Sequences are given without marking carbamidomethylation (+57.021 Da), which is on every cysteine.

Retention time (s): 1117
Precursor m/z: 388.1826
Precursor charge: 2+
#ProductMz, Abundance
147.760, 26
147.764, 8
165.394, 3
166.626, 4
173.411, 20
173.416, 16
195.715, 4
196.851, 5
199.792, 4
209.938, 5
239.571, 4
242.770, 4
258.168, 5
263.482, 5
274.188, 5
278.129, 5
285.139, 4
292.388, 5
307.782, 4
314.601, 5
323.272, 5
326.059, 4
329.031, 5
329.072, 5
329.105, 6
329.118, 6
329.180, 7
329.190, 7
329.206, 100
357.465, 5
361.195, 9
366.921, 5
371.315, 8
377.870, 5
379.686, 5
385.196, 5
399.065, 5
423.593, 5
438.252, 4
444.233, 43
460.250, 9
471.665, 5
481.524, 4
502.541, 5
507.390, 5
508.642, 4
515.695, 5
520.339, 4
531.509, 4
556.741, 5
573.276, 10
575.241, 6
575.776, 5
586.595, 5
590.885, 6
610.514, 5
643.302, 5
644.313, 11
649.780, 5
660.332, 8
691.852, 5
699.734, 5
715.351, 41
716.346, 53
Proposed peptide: DAEDAVR [high]
Modified residues: none; Elemental formula: C30H50N10O14; Monoisotopic mass: 774.3508 Da; Bond coverage: 5 of 6; Protein match: Serine/arginine-rich splicing factor 7 (SRSF7, Q16629); Taxon: Homo sapiens; Measured neutral mass: 774.351 Da; Residues whose order the peaks leave open: V6-R7
Peak identities: [(329.206, "z3"), (444.233, "z4"), (644.313, "z6"), (573.276, "z5"), (460.250, "y4"), (660.332, "y6"), (274.188, "y2"), (258.168, "z2")]

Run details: Organism of origin: Homo sapiens. The study probes the ovarian cancer O-glycoproteome for Tn-carrying glycopeptides that bind the dendritic cell lectin MGL, using lectin weak affinity chromatography with MGL or VVA on glycoengineered ovarian cancer cells (COSMC knockout SimpleCells) and tumor tissues. These runs are VVA-enriched glycopeptides from total cell lysate or secretome of two ovarian cancer cell lines. Experimental condition: strain: SKOV-3; material: total cell lysate; genotype: COSMC knockout (SimpleCell); medium: McCoy's 5a with 10% fetal calf serum; health: ovarian cancer; extract: VVA lectin weak affinity chromatography Tn-glycopeptide enrichment. The proteins were cleaved with trypsin. The instrument in this experiment was Orbitrap Fusion; ions were fragmented by ETD.